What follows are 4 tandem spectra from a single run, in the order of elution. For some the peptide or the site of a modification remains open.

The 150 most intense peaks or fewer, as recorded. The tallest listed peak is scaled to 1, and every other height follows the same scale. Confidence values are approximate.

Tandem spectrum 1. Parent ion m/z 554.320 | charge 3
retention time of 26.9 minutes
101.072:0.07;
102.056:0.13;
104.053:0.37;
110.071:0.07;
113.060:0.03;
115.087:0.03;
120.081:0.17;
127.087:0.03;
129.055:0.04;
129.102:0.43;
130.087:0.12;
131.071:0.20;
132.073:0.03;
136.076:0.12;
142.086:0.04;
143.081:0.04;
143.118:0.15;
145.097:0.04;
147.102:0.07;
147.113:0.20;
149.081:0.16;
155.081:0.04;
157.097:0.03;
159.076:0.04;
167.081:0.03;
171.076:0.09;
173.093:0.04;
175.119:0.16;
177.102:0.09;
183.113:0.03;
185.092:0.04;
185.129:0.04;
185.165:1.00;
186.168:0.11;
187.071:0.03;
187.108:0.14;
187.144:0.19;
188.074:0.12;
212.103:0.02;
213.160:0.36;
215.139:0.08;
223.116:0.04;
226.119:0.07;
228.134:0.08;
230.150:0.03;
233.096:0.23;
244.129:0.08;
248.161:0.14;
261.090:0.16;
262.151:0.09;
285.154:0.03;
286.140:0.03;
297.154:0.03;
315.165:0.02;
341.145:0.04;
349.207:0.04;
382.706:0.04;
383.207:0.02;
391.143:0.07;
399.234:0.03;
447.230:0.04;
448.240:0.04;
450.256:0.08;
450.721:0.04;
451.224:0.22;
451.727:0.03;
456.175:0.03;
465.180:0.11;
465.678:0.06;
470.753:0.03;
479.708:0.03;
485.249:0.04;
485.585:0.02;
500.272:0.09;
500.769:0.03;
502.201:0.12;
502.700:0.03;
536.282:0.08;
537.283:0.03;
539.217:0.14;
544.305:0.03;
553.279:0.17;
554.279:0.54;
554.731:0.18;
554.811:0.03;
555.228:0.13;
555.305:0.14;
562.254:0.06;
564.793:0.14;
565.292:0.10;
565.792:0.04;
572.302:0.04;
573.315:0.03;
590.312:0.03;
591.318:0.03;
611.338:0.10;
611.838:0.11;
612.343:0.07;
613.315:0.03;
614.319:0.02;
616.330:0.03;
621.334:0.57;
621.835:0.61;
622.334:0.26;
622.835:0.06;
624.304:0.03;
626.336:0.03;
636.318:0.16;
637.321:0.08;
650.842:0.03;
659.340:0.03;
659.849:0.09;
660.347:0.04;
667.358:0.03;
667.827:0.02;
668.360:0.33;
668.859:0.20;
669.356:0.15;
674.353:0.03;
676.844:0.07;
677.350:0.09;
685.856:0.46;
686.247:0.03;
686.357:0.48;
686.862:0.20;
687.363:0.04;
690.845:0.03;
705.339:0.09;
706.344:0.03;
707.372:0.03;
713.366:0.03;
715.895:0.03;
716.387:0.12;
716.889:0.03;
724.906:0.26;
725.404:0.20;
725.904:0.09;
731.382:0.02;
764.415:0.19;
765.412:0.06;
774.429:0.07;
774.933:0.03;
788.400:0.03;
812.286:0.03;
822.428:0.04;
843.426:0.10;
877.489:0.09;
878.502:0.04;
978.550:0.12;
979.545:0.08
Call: LVINGK[Carboxymethyl]TLKGETTTK
P(correct): 0.75
Not ruled out: -
Annotation:
imm(E) 102.06
y1-H2O+ 129.10
y1-NH3+ 130.09
y1+ 147.11
a2+ 185.17
a2+ isotope 186.17
b2+ 213.16
y2-H2O+ 230.15
y2+ 248.16
int. ING 285.15
int. KGE-H2O 297.15
int. KGE 315.17
y3+ 349.21
y7++ 382.71
y7++ isotope 383.21
y4+ 450.26
y11++ 611.34
y11++ isotope 611.84
y11++ 2nd isotope 612.34
y6+ 636.32
y6+ isotope 637.32
y12-NH3++ 659.85
y12-NH3++ isotope 660.35
y12++ 668.36
y12++ isotope 668.86
y12++ 2nd isotope 669.36
y13-H2O++ 715.90
y13-NH3++ 716.39
y13-NH3++ isotope 716.89
y13++ 724.91
y13++ isotope 725.40
y13++ 2nd isotope 725.90
y7+ 764.42
y7+ isotope 765.41
y14++ 774.43
y14++ isotope 774.93
y8+ 877.49
y9+ 978.55
y9+ isotope 979.55

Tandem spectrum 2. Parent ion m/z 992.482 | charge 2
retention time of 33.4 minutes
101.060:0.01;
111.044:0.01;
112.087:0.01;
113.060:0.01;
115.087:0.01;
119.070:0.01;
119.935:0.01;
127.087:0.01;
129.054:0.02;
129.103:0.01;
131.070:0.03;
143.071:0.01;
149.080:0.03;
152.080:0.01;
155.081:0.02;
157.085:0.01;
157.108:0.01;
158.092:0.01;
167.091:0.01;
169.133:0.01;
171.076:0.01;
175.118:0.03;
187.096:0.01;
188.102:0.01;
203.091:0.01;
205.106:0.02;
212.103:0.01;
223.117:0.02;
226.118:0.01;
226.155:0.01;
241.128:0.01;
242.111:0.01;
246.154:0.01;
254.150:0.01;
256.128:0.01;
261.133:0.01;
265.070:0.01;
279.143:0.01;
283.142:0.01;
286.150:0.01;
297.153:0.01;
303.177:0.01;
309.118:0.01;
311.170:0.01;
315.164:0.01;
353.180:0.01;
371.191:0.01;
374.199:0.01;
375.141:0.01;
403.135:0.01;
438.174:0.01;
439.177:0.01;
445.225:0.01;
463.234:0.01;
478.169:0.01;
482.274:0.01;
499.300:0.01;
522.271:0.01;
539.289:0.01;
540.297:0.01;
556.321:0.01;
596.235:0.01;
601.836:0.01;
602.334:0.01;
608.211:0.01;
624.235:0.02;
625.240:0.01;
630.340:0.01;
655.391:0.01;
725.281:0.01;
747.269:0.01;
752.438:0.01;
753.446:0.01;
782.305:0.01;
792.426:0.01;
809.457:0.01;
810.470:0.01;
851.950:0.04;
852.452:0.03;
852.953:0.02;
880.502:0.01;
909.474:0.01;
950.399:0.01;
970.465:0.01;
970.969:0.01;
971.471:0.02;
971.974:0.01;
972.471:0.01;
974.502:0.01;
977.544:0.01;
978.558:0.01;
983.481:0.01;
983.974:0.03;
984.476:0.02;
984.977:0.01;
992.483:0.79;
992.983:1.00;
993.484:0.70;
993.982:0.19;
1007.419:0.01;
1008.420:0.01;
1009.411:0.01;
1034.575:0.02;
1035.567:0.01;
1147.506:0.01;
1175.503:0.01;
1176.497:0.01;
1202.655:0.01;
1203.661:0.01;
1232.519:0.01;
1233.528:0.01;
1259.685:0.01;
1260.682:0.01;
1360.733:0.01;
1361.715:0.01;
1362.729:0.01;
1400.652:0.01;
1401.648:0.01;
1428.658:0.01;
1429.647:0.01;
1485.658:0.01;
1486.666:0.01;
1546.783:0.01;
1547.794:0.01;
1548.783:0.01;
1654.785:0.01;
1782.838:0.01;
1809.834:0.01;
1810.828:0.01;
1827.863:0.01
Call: SGDRGETGPAGPAGPVGPVGAR + a sodium ion in place of a proton (+21.982 Da) (site open)
P(correct): 0.90
Not ruled out: -
Annotation:
imm(R-NH3) 112.09
int. GP-CO 127.09
int. GP 155.08
y1-H2O+ 157.11
y1-NH3+ 158.09
y1+ 175.12
int. GPA 226.12
y2+ 246.15
int. GPV 254.15
int. TGP 256.13
int. GPAG 283.14
y3-NH3+ 286.15
int. AGPA 297.15
y3+ 303.18
int. GPVG 311.17
b4+ 438.17
b4+ isotope 439.18
b5-NH3+ 478.17
y5-NH3+ 482.27
y5+ 499.30
y6-NH3+ 539.29
y6-NH3+ isotope 540.30
y6+ 556.32
y14++ 601.84
y14++ isotope 602.33
b6+ 624.24
b6+ isotope 625.24
y15++ 630.34
y7+ 655.39
b7+ 725.28
y8+ 752.44
y8+ isotope 753.45
b8+ 782.31
y9-NH3+ 792.43
y9+ 809.46
y19++ 851.95
y19++ isotope 852.45
y19++ 2nd isotope 852.95
y10+ 880.50
b10+ 950.40
y11+ 977.54
precursor-H2O++ 983.48
precursor-NH3++ 983.97
precursor-NH3++ isotope 984.48
precursor-NH3++ 2nd isotope 984.98
precursor++ 992.48
precursor++ isotope 992.98
precursor++ 2nd isotope 993.48
precursor++ 3rd isotope 993.98
b11+ 1007.42
b11+ isotope 1008.42
y12+ 1034.58
a13+ 1147.51
b13+ 1175.50
b13+ isotope 1176.50
y14+ 1202.66
y14+ isotope 1203.66
b14+ 1232.52
b14+ isotope 1233.53
y15+ 1259.69
y15+ isotope 1260.68
y16+ 1360.73
a16+ 1400.65
a16+ isotope 1401.65
b16+ 1428.66
b17+ 1485.66
b17+ isotope 1486.67
y18+ 1546.78
y18+ isotope 1547.79
b21+ 1809.83
b21+ isotope 1810.83

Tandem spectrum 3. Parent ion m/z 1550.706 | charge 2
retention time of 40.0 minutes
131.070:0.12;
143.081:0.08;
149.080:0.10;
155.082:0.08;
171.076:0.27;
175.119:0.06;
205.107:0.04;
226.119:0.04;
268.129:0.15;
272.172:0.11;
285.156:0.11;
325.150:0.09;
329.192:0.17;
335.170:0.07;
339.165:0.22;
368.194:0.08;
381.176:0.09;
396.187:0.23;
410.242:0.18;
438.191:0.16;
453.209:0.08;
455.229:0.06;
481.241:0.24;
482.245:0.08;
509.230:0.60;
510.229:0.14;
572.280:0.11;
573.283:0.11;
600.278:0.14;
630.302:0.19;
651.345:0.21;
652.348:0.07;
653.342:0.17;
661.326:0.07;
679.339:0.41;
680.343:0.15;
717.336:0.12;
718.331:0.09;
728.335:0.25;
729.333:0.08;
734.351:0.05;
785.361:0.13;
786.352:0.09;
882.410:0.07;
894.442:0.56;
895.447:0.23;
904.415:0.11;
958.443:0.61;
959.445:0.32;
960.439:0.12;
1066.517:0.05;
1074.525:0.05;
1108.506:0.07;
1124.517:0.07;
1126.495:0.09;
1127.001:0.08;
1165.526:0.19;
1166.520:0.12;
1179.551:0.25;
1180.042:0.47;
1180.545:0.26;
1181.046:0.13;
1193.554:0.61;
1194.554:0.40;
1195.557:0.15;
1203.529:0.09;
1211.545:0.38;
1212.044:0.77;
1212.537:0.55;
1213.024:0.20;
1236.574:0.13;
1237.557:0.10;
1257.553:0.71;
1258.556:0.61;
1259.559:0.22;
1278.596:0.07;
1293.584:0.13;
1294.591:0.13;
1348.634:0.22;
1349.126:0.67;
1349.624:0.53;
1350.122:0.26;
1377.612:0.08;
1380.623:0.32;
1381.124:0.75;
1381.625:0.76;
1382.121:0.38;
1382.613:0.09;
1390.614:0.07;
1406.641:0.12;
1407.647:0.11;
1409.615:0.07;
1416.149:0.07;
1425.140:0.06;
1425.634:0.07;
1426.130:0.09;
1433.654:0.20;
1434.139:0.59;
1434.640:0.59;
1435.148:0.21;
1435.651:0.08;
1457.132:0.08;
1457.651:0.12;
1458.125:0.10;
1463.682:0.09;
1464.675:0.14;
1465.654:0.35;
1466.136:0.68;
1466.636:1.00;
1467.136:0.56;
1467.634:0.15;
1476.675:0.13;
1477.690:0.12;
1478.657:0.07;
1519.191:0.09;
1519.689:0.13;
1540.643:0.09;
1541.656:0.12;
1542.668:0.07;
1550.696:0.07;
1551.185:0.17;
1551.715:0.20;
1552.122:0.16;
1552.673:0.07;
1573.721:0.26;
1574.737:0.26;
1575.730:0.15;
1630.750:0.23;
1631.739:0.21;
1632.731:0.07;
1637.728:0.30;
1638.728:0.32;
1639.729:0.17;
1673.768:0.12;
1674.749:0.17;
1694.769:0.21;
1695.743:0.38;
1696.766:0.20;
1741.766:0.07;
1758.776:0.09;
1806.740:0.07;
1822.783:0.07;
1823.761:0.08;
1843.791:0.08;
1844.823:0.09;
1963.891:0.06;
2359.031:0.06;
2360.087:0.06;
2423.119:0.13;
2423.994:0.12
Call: GLP[Oxidation]GPP[Oxidation]GAP[Oxidation]GPQGFQGPPGEP[Oxidation]GEP[Oxidation]GASGP[Oxidation]MGPR
P(correct): 0.65
Not ruled out: GLP[Oxidation]GP[Oxidation]PGAP[Oxidation]GPQGFQGPPGEP[Oxidation]GEP[Oxidation]GASGPM[Oxidation]GPR, probability 0.05
Same sequence; the site is what is uncertain.
Annotation (best match):
y1+ 175.12
int. P[Oxidation]GP 268.13
y2+ 272.17
int. GPP[Oxidation]G 325.15
y3+ 329.19
int. PP[Oxidation]GA 339.17
int. P[Oxidation]GPP[Oxidation] 381.18
int. P[Oxidation]GPQ 396.19
int. P[Oxidation]GPQG 453.21
int. P[Oxidation]GPQGF 600.28
y6+ 630.30
a8+ 651.35
a8+ isotope 652.35
b8-H2O+ 661.33
b8+ 679.34
b8+ isotope 680.34
y7+ 717.34
y10+ 958.44
y10+ isotope 959.45
b12+ 1074.53
y23++ 1126.50
y23++ isotope 1127.00
y25++ 1211.55
y25++ isotope 1212.04
y25++ 2nd isotope 1212.54
y13+ 1257.55
y13+ isotope 1258.56
y13+ 2nd isotope 1259.56
b14+ 1278.60
y29++ 1380.62
y29++ isotope 1381.12
y29++ 2nd isotope 1381.63
y29++ 3rd isotope 1382.12
y31-NH3++ 1457.13
b16+ 1463.68
b16+ isotope 1464.68
y31++ 1465.65
y16+ 1540.64
y16+ isotope 1541.66
y16+ 2nd isotope 1542.67
precursor++ 1550.70
precursor++ isotope 1551.19
y17+ 1637.73
y17+ isotope 1638.73
y17+ 2nd isotope 1639.73
y18+ 1694.77
y19+ 1822.78

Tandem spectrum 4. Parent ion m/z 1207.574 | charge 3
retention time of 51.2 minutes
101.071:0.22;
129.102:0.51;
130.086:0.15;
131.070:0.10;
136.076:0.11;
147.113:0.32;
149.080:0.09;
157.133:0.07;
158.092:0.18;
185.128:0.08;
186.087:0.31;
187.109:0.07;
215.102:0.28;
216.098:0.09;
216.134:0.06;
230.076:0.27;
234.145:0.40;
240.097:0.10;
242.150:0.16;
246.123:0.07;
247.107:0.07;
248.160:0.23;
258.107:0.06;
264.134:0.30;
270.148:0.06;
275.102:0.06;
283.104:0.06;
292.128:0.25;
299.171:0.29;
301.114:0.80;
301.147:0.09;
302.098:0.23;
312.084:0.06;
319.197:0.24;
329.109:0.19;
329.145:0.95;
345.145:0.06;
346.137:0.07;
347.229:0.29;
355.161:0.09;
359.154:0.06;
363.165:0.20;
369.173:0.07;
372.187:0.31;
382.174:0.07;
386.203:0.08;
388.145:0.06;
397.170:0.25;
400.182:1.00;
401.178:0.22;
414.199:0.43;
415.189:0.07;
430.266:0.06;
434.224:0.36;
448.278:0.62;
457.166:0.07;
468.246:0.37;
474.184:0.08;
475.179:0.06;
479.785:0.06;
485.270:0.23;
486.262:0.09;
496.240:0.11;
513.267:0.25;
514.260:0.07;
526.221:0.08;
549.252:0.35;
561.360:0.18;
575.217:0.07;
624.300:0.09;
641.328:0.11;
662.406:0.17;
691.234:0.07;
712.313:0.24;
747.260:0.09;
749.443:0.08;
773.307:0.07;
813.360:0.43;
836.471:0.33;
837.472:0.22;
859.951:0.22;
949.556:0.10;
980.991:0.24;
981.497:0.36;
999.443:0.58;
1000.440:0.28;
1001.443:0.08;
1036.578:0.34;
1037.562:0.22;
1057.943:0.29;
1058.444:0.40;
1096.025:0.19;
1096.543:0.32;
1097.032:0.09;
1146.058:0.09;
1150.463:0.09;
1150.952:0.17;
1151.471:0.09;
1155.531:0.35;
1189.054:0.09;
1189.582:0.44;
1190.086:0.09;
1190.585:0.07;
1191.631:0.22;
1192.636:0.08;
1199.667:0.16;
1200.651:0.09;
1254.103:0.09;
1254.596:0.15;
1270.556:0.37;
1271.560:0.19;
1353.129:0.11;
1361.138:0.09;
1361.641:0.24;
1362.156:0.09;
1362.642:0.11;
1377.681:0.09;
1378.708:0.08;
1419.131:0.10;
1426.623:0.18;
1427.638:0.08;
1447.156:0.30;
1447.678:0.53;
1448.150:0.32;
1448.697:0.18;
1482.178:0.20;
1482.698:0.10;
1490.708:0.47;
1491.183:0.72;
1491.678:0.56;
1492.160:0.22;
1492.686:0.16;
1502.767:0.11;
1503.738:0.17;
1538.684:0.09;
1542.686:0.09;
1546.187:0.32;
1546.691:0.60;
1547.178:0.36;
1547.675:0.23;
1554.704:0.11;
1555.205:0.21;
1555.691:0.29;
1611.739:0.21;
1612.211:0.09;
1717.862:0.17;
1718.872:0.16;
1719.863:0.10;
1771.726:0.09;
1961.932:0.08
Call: VDNALQSGNSQESVTEQ[Deamidated]DSKDSTYSLSSTLTLSK
P(correct): 0.50
Not ruled out: -
Annotation:
imm(Q) 101.07
y1-H2O+ 129.10
y1-NH3+ 130.09
imm(Y) 136.08
y1+ 147.11
a2+ 187.11
b2+ 215.10
y2-H2O+ 216.13
y2+ 234.15
int. NAL 299.17
int. DNA 301.11
a3+ 301.15
b3+ 329.15
int. SGNS 346.14
y3+ 347.23
a4+ 372.19
b4-H2O+ 382.17
int. LQSG 386.20
b4+ 400.18
int. DNAL 414.20
y4-H2O+ 430.27
y4+ 448.28
a5+ 485.27
b5-NH3+ 496.24
b5+ 513.27
y5+ 561.36
b6-NH3+ 624.30
b6+ 641.33
y6+ 662.41
y7+ 749.44
y8+ 836.47
y8+ isotope 837.47
y9+ 949.56
y18++ 981.50
y10+ 1036.58
y20++ 1096.54
y21++ 1146.06
y22++ 1189.58
y22++ isotope 1190.09
y22++ 2nd isotope 1190.59
y11+ 1199.67
y23++ 1254.10
y23++ isotope 1254.60
y25-NH3++ 1353.13
y25++ 1361.64
y27++ 1447.16
y28-NH3++ 1482.18
y28++ 1490.71
y14+ 1502.77
y29-NH3++ 1546.19
y29-NH3++ isotope 1546.69
y29++ 1554.70
y29++ isotope 1555.21
y16+ 1717.86
y16+ isotope 1718.87
y16+ 2nd isotope 1719.86
y18+ 1961.93

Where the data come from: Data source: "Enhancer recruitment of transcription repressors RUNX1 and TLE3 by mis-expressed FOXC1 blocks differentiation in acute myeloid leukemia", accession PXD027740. Species sampled: Homo sapiens. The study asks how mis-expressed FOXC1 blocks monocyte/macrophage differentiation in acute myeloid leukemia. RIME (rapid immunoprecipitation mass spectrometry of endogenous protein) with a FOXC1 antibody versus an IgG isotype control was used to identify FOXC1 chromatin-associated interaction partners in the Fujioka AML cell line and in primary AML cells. Recorded for this sample: clinical group: acute myeloid leukemia; treatment: IgG isotype control pull-down; extract: RIME immunoprecipitate. Digestion: trypsin. The mass spectrometer used was Q Exactive, with HCD as the fragmentation method.